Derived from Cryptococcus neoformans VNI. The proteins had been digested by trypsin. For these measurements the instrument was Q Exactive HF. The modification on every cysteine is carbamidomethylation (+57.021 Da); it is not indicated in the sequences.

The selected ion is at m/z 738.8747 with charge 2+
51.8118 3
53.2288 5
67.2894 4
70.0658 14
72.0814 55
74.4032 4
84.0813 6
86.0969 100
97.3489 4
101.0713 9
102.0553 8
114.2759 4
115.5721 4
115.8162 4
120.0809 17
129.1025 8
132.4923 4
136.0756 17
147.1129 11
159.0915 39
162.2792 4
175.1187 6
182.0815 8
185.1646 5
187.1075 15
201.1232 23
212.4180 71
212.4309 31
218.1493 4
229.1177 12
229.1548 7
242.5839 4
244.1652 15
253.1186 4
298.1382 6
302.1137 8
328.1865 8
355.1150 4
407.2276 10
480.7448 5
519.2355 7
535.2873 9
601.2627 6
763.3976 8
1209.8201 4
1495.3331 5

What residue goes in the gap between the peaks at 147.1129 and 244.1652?
Gap of 97.0523 observed, consistent with residue mass 97.0528 for proline (P).

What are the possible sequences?
DLWDAIEVGAYPK
Assignment confidence: 99%
Alternative assignments: nothing close

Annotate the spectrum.
147.1129 y1, 244.1652 y2, 407.2276 y3, 535.2873 y5, 763.3976 y7, 229.1177 b2, 601.2627 b5, 129.1025 y1-H2O, 201.1232 a2, 302.1137 WD internal, 70.0658 immonium P, 72.0814 immonium V, 84.0813 immonium K-NH3, 86.0969 immonium L/I, 102.0553 immonium E, 136.0756 immonium Y, 159.0915 immonium W